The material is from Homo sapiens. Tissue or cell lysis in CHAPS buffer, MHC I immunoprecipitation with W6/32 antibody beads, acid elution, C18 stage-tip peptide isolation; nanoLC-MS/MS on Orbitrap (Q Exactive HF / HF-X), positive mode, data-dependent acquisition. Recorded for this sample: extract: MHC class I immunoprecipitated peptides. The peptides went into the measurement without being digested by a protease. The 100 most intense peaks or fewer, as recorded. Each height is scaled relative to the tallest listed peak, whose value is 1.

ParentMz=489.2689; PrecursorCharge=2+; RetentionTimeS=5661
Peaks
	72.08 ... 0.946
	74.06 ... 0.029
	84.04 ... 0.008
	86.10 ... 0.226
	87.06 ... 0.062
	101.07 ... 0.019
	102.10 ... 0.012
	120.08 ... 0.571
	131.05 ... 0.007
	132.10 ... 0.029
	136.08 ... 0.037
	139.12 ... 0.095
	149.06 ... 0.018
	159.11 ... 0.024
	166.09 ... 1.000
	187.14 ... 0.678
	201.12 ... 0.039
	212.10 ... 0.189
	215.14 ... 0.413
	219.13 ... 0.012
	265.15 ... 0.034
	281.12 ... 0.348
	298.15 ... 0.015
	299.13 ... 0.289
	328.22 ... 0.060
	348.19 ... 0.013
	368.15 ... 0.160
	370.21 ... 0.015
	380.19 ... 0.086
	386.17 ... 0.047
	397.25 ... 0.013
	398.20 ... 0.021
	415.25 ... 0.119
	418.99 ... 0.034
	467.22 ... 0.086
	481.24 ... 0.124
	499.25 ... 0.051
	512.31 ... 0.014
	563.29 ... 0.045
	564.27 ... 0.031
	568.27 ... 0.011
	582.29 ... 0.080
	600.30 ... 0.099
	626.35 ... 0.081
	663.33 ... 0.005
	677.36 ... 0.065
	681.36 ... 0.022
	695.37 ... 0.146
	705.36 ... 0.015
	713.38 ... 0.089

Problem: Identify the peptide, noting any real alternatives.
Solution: TLISPNSVF (prob. 99%)

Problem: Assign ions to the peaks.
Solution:
72.08  Imm-V
74.06  a1
86.10  Imm-L/I
87.06  Imm-N
120.08  Imm-F
166.09  y1
187.14  a2
201.12  int(IS)
212.10  int(PN)
215.14  b2
265.15  y2
281.12  int(SPN-H2O)
299.13  int(SPN)
328.22  b3
386.17  int(SPNS)
397.25  b4-H2O
398.20  int(PNSV)
415.25  b4
512.31  b5
563.29  y5
626.35  b6
695.37  b7-H2O
713.38  b7

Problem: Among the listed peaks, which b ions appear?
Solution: b2, b3, b4, b5, b6 and b7.

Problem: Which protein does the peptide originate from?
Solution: 5,6-dihydroxyindole-2-carboxylic acid oxidase (TYRP1, P17643), residues 275 to 283.